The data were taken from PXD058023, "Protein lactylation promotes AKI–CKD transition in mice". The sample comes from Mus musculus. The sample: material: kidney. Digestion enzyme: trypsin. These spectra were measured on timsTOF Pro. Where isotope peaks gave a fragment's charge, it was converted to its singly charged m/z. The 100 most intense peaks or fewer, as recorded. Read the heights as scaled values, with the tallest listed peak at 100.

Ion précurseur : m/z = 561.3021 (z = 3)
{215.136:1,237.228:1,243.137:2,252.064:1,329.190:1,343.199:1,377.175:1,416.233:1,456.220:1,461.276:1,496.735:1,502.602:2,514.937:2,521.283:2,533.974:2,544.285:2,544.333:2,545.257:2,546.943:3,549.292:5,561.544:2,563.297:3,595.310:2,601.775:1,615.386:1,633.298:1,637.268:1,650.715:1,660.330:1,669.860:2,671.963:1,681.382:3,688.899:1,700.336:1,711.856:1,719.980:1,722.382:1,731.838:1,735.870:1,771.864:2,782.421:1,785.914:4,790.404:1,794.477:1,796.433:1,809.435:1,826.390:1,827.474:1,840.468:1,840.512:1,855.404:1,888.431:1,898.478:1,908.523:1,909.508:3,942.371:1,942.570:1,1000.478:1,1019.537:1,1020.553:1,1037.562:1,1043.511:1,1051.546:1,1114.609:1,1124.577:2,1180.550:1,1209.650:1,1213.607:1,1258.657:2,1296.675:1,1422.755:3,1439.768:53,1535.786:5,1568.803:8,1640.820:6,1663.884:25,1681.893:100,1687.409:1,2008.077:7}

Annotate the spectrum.
y4	544.333
y5 +H	681.382
y6 +L	794.477
y7 +D	909.508
y8 +Q	1037.562
y9 +S	1124.577
y10++ +K(+86.04)	669.860
y11 +T	1439.768
y12 +E	1568.803
b2 +LE	243.137
b7	888.431
b11++	711.856
b12 +L	1535.786
y8-H2O	1019.537
y11-NH3	1422.755
a2	215.136
prec	1681.893
int K(+86.04)SQD	545.257

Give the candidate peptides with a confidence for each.
LETK(+86.04)SQDLHFHLK
How sure: high

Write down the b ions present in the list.
b2, b7, b11 and b12.

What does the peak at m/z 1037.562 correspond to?
You are looking at y8 at m/z 1037.562, which corresponds to the last 8 residues (QDLHFHLK), charge 1+.

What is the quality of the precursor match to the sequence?
Using the theoretical m/z of 561.3018, one obtains an error of +0.6 ppm.

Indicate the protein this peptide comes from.
Solute carrier family 15 member 2 (Slc15a2, Q9ES07), residues 457 to 469.